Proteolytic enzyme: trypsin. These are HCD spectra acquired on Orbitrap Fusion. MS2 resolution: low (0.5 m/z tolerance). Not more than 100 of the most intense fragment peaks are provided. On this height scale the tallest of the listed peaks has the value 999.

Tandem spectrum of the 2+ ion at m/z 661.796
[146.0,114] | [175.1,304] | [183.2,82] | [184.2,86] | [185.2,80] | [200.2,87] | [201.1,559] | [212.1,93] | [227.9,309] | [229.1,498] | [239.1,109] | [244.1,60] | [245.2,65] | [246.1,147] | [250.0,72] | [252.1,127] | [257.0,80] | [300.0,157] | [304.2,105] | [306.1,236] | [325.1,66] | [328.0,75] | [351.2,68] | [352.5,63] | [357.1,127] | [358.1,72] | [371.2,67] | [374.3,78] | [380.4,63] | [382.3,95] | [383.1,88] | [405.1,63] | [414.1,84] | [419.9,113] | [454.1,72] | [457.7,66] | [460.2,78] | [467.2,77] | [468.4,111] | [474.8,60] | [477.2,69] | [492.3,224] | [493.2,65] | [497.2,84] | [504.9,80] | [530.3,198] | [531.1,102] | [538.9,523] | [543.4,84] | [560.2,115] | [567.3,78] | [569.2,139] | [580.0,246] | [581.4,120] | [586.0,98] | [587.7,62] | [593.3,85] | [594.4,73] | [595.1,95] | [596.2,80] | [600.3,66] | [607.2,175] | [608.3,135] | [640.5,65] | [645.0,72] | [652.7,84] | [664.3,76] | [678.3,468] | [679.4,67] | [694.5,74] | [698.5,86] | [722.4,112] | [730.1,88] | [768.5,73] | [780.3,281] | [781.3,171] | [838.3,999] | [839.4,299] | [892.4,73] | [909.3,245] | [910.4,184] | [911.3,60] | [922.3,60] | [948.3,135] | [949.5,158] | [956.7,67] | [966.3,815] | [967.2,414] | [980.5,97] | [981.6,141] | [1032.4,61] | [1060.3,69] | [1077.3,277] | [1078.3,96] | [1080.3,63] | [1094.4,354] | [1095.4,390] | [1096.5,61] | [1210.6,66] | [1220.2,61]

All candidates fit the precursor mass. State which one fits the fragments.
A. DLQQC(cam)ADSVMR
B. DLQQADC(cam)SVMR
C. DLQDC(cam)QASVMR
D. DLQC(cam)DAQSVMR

The answer is DLQQC(cam)ADSVMR, option A. Matched b and y ions by option: 14 for A, 11 for B, 8 for C and 8 for D.

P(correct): 99%
Marked peaks:
  175.1 y1
  201.1 a2
  229.1 b2
  304.2 y5^2
  306.1 y2
  357.1 b3
  405.1 y3
  419.9 y7^2
  467.2 b4-H2O
  492.3 y4
  493.2 y4 13C
  538.9 y9-H2O^2
  607.2 y5
  652.7 parent-H2O^2
  678.3 y6
  679.4 y6 13C
  838.3 y7
  839.4 y7 13C
  948.3 y8-H2O
  966.3 y8
  967.2 y8 13C
  1094.4 y9